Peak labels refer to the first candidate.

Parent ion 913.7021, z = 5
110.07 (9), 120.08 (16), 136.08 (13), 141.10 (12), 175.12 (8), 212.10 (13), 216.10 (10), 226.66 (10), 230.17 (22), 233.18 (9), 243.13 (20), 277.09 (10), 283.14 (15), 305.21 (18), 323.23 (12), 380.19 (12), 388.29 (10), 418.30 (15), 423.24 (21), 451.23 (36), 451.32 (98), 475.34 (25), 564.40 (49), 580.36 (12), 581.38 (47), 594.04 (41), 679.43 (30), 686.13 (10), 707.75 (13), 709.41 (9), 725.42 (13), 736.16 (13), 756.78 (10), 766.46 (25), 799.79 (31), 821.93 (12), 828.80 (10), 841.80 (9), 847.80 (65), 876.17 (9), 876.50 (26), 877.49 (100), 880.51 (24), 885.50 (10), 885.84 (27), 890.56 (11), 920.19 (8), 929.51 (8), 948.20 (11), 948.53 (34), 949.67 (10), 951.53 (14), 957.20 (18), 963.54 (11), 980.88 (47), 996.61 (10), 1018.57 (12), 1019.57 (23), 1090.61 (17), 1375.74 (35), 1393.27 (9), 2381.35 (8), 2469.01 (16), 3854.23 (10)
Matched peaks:
ion	m/z
y1 +K(tmtpro)	451.32
y2 +L	564.40
y3 +D	679.43
y4 +S	766.46
y5 +N	880.51
b1 +(tmtpro)-I	418.30
b3 +VK(tmtpro)	949.67
b3 2+	475.34
b5 2+ +PN(deam)	581.38
b8 2+ +GEK(tmtpro)	890.56
b8 3+	594.04
b10 2+ +PD	996.61
b11 3+ +E	707.75
b12 3+ +F	756.78
b13 3+ +E	799.79
b14 3+ +S	828.80
b15 3+ +G	847.80
b16 3+ +I	885.50
b18 3+ +SQ	957.20
b19 3+ +A	980.88
b20 3+ +L	1018.57
y6-CH4SO	963.54
SQ internal	216.10
LE internal	243.13
EM(ox) internal	277.09
imm(F)	120.08
cleaved tag	305.21
b16 3+ 13C	885.84
Putative peptide: (tmtpro)-IVK(tmtpro)PN(deam)GEK(tmtpro)PDEFESGISQALLELEM(ox)NSDLK(tmtpro)
Estimated confidence: 98%
Formula: C177[13C]28H335N39[15N]8O65S | Calculated mass: 4563.4776 Da | Precursor mass error: -0.8 ppm | Intensity explained: 54% | Backbone bonds with an ion: 19 of 29 | From protein: Small ribosomal subunit protein eS7 (RPS7, P62081) | Position in protein: 8-37 | Protein's organism: Homo sapiens

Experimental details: Sample from Homo sapiens. Recorded for this sample: strain: LNCaP; material: nuclear lysate. Proteins were digested with trypsin. Mass spectrometer Orbitrap Exploris 480, fragmentation HCD.